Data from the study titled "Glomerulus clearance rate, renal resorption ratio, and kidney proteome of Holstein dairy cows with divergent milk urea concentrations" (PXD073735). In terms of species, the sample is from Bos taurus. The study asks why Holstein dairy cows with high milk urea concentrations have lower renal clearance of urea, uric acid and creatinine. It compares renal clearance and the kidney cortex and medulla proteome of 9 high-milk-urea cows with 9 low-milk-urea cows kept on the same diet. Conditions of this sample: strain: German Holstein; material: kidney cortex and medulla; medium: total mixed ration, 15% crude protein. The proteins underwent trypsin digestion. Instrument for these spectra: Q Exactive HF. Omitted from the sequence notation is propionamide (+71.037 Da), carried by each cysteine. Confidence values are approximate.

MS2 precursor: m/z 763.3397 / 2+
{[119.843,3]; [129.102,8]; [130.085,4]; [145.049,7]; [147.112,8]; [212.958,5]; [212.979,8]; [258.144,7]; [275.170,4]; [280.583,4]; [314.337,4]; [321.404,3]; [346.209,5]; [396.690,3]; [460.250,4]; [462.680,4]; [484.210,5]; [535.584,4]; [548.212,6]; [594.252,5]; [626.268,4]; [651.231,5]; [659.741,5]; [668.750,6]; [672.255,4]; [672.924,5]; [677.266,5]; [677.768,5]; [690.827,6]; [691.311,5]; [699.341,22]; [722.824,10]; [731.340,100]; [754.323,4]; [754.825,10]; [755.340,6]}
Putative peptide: REM[Oxidation]DQTM[Oxidation]AANAQK, probability 0.99
Formula: C58H100N20O24S2 | Calculated mass: 1524.6661 Da | Precursor mass error: -0.8 ppm | Intensity explained: 55% | Bond coverage: 6 of 12 | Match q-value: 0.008 | Organism: Bos taurus | Order not fixed by the main ion series: R1-D4, Q5-M7
Explained peaks: 129.102 (y1-H2O), 130.085 (y1-NH3), 147.112 (y1), 258.144 (y2-NH3), 275.170 (y2), 346.209 (y3), 460.250 (y4), 462.680 (b7++), 484.210 (b4-CH4SO), 548.212 (b4), 731.340 (prec-CH4SO++), 754.825 (prec-NH3++)